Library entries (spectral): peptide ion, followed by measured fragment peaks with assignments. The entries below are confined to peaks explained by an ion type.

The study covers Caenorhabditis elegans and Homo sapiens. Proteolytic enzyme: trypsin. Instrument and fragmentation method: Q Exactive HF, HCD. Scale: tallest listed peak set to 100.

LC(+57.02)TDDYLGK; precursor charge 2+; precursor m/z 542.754
  '86.097': 100 (immonium L/I)
  '147.113': 24 (y1)
  '129.102': 21 (y1-H2O)
  '204.134': 20 (y2)
  '136.076': 19 (immonium Y)
  '84.081': 12 (immonium K-NH3)
  '130.087': 11 (y1-NH3)
  '133.043': 11 (immonium C(cam))
  '317.218': 9 (y3)
  '811.384': 8 (y7)
  '332.108': 7 (int TDD)
  '274.122': 6 (b2)
  '186.124': 5 (y2-H2O)
  '495.172': 4 (int TDDY)
  '710.333': 4 (y6)
  '246.128': 4 (a2)
  '480.279': 4 (y4)
Confidence: 0.99

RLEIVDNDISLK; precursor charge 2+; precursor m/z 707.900
  '955.486': 100 (b8)
  '147.113': 85 (y1)
  '129.103': 60 (y1-H2O)
  '130.086': 48 (y1-NH3)
  '347.229': 40 (y3)
  '260.197': 32 (y2)
  '1137.589': 28 (b10-H2O)
  '726.417': 28 (b6)
  '1155.599': 26 (b10)
  '460.314': 22 (y4)
  '611.392': 18 (b5)
  '1240.694': 17 (y11-H2O)
  '699.382': 16 (p-NH3²⁺)
  '1268.681': 13 (b11)
  '1068.570': 12 (b9)
  '698.887': 11 (p-H2O²⁺)
  '512.326': 11 (b4)
  '578.309': 10 (b10²⁺)
  '689.376': 10 (y6)
Confidence: 0.99

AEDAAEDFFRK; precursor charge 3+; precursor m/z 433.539
  '173.092': 100 (a2)
  '102.055': 63 (immonium E)
  '120.081': 53 (immonium F)
  '201.087': 49 (b2)
  '712.379': 36 (y5)
  '841.420': 31 (y6)
  '597.352': 31 (y4)
  '147.113': 28 (y1)
  '129.102': 21 (y1-H2O)
  '412.210': 20 (y6-H2O²⁺)
  '456.734': 19 (y7²⁺)
  '316.114': 18 (b3)
  '912.462': 18 (y7)
  '450.281': 16 (y3)
  '130.087': 15 (y1-NH3)
  '298.102': 12 (b3-H2O)
  '258.108': 12 (int DAA)
  '303.214': 8 (y2)
  '492.251': 8 (y8²⁺)
  '299.176': 8 (y4²⁺)
  '421.212': 7 (y6²⁺)
Confidence: 0.99